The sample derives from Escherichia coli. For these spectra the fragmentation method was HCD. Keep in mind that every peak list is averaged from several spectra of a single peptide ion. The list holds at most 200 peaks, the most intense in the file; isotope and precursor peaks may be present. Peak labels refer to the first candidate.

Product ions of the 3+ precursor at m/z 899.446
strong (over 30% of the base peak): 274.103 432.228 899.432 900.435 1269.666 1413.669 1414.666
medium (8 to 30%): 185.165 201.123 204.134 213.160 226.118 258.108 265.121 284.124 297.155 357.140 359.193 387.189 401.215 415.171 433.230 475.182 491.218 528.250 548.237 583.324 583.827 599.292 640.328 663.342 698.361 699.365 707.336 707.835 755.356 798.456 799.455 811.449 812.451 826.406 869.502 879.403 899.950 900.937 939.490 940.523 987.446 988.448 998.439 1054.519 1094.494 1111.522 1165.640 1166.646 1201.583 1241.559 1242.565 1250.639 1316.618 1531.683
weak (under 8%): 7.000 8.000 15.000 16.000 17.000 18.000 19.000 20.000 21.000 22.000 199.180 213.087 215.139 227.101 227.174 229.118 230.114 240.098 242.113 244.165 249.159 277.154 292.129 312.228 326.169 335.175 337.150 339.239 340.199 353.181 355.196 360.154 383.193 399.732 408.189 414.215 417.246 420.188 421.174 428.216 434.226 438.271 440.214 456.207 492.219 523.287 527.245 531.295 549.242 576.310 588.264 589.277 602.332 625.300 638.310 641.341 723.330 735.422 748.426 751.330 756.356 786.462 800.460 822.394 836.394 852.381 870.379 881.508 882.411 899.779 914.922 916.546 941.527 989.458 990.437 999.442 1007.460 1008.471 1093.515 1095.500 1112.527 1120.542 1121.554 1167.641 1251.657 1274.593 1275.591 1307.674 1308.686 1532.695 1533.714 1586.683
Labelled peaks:
ion	m/z
y2+	204.134
b3+	242.113
internal PQA	297.155
y3+	335.175
b4+	357.140
y8++	399.732
y4-H2O+	414.215
internal YQE	421.174
a5+	428.216
y4+	432.228
y4+ isotope	433.230
y4+ 2nd isotope	434.226
b5+	456.207
b6+	527.245
y5+	531.295
y12++	583.324
y12++ isotope	583.827
y6+	602.332
b7+	640.328
b7+ isotope	641.341
b8+	755.356
b8+ isotope	756.356
y8+	798.456
y8+ isotope	799.455
y8+ 2nd isotope	800.460
b9-H2O+	852.381
b9+	870.379
precursor+++	899.432
precursor+++ isotope	899.779
y10+	940.523
y10+ isotope	941.527
b10+	998.439
b10+ isotope	999.442
b11-H2O+	1093.515
b11-NH3+	1094.494
b11-NH3+ isotope	1095.500
b11+	1111.522
b11+ isotope	1112.527
y12+	1165.640
y12+ isotope	1166.646
y12+ 2nd isotope	1167.641
b12+	1274.593
b12+ isotope	1275.591
b14+	1531.683
b14+ isotope	1532.695
b14+ 2nd isotope	1533.714
First choice: PGSDVALDDQLYQEPQAAPVAVPMGK
Conf.: 0.99
Intensity explained: 30%
Protein: Replication restart protein DnaT (dnaT, P0A8J2)
Location: 63-88
Taxon: Escherichia coli
Order not fixed by the main ion series: P1-S3, Q13-E14, P15-Q16, P19-V20, G25-K26